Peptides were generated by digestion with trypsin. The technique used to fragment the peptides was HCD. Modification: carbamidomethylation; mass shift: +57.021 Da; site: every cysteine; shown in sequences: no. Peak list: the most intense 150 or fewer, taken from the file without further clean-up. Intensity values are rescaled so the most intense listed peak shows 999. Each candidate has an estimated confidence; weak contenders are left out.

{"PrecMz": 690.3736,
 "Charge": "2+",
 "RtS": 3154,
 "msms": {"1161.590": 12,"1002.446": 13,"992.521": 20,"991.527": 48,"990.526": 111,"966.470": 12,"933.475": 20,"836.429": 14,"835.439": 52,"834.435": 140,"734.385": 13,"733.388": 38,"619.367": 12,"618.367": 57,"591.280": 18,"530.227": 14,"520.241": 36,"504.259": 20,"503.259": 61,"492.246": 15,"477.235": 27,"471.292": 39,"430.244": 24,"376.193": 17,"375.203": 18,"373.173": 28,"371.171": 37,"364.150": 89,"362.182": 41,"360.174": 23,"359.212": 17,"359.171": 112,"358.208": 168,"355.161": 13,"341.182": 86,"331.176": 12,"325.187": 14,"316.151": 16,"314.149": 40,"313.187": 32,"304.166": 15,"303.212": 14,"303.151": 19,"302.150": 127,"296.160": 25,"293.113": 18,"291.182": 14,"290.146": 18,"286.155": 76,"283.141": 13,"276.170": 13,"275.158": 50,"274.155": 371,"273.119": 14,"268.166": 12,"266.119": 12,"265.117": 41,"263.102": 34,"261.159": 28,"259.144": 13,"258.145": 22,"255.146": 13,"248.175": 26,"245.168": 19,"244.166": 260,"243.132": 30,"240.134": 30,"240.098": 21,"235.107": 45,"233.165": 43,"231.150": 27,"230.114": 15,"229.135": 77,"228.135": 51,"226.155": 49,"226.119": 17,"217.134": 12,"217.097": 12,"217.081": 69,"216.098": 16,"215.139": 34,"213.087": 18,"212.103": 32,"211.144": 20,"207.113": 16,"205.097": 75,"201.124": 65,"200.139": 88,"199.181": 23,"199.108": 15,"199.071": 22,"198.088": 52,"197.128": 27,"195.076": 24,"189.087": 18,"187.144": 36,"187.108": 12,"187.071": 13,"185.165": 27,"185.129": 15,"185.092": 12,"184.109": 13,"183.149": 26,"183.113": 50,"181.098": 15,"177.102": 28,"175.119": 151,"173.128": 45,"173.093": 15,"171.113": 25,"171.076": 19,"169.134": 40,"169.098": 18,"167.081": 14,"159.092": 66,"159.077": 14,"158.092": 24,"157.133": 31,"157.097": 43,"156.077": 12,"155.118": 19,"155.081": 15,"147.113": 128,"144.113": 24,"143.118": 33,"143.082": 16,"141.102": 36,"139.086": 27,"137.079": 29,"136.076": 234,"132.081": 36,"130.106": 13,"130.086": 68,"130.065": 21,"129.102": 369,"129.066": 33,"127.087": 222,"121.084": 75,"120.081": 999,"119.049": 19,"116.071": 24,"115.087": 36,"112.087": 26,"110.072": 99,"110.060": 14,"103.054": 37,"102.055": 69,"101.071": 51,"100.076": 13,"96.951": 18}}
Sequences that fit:
* KNFGVTDFINPK 90%
Modified residues: none
Chemical formula: C64H98N16O18
Theoretical neutral mass: 1378.7245 Da
Share of listed intensity explained: 42%
Bond coverage: 8 of 11
Precursor neutral mass: 1378.733 Da
Residues the ladder does not order: K1-F3, G4-V5
Ions assigned: 120.08 = immonium F | 121.08 = immonium F isotope | 129.10 = y1-H2O | 130.09 = y1-NH3 | 130.11 = y1-H2O isotope | 147.11 = y1 | 226.12 = b2-NH3 | 226.16 = y2-H2O | 240.13 = int. GVT-H2O | 244.17 = y2 | 245.17 = y2 isotope | 258.15 = int. GVT | 304.17 = int. FGV | 316.15 = int. VTD | 325.19 = int. INP | 341.18 = y3-NH3 | 358.21 = y3 | 359.21 = y3 isotope | 364.15 = int. TDF | 373.17 = int. GVTD | 375.20 = int. FIN | 471.29 = y4 | 477.24 = int. TDFI | 503.26 = b9-NH3^2+ | 618.37 = y5 | 619.37 = y5 isotope | 733.39 = y6 | 734.39 = y6 isotope | 834.44 = y7 | 835.44 = y7 isotope | 990.53 = y9 | 991.53 = y9 isotope